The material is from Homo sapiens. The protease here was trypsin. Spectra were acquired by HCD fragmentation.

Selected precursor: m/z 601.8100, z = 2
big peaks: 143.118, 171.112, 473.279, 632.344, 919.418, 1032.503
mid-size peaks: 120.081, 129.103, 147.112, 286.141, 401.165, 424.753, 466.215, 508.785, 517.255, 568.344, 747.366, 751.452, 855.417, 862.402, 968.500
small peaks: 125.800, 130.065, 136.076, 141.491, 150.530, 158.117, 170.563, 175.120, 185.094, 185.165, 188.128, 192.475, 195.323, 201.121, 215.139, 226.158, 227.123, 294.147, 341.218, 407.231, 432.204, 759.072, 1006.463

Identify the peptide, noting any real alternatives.
AVLGDDPQLM(ox)K (prob. 99%)

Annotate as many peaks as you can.
129.103 is y1-18 | 143.118 is a2 | 147.112 is y1 | 171.112 is b2 | 286.141 is int(LGD) | 294.147 is y2 | 341.218 is b4 | 401.165 is int(LGDD) | 407.231 is y3 | 568.344 is y5-64 | 632.344 is y5 | 747.366 is y6 | 855.417 is y8-64 | 862.402 is y7 | 919.418 is y8 | 968.500 is y9-64 | 1032.503 is y9

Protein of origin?
TAF6-like RNA polymerase II p300/CBP-associated factor-associated factor 65 kDa subunit 6L (TAF6L, Q9Y6J9), residues 167 to 177.

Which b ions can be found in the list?
b2 and b4.

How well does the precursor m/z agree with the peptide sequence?
The calculated value is m/z 601.8079, and the resulting error is +3.5 ppm.